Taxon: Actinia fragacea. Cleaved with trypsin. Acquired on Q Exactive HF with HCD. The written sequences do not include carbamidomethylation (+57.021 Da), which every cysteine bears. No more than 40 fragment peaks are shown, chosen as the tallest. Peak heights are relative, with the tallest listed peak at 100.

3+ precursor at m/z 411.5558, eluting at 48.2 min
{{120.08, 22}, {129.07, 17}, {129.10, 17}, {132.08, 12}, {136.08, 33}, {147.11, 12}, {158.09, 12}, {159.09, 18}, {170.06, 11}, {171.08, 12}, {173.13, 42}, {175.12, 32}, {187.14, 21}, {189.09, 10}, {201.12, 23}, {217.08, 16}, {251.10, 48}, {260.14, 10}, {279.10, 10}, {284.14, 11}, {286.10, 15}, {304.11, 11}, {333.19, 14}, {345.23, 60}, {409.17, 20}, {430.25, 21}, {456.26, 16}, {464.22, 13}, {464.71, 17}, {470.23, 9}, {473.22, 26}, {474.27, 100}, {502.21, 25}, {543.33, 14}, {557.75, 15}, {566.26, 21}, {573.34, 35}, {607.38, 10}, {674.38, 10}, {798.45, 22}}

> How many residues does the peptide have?
Length: 12 residues.

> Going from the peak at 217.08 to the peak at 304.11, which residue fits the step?
They sit 87.03 apart, and that matches serine (S) (residue mass 87.03).

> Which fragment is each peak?
y1-NH3 158.09, internal-SI-CO 173.13, y1 175.12, a2 189.09, internal-SI 201.12, b2 217.08, b3-H2O 286.10, b3 304.11, y3 345.23, y4-H2O 456.26, b5-H2O 470.23, y4 474.27, y5 573.34, y6 674.38, y8-H2O 798.45

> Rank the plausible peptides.
- TDSIAATVEGLR, probability 0.99

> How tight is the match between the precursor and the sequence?
The expected m/z is 411.5542, making the error +3.8 ppm.

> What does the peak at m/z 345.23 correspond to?
That's y3 at m/z 345.23, in other words the last 3 residues (GLR), charge 1+.

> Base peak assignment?
Assignment for m/z 474.27: y4, i.e. the last 4 residues (EGLR), charge 1+.